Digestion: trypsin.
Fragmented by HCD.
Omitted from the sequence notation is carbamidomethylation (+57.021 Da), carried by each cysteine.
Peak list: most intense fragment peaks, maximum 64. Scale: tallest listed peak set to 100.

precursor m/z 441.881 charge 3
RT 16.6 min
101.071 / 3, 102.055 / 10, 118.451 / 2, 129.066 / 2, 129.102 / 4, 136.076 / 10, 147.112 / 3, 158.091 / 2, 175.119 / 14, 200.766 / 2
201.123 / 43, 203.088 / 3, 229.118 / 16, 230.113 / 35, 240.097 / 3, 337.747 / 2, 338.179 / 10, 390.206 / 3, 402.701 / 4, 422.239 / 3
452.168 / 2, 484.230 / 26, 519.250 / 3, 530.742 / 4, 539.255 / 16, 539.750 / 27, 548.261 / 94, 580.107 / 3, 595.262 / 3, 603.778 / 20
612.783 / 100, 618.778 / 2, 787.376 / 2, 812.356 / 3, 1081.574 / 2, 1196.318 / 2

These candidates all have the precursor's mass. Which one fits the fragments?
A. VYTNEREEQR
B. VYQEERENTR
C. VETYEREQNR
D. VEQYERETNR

Candidate D, VEQYERETNR. Match counts for b and y ions: 2 for A, 6 for B, 4 for C and 9 for D.

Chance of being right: 0.99
Fragment ions: 175.12: y1 | 390.21: y3 | 519.25: y4 | 338.18: y5^2 | 402.70: y6^2 | 484.23: y7^2 | 548.26: y8^2 | 612.78: y9^2 | 229.12: b2 | 158.09: y1-NH3 | 539.26: y8-H2O^2 | 539.75: y8-NH3^2 | 603.78: y9-H2O^2 | 787.38: b6-H2O | 201.12: a2 | 101.07: Imm-Q | 102.06: Imm-E | 136.08: Imm-Y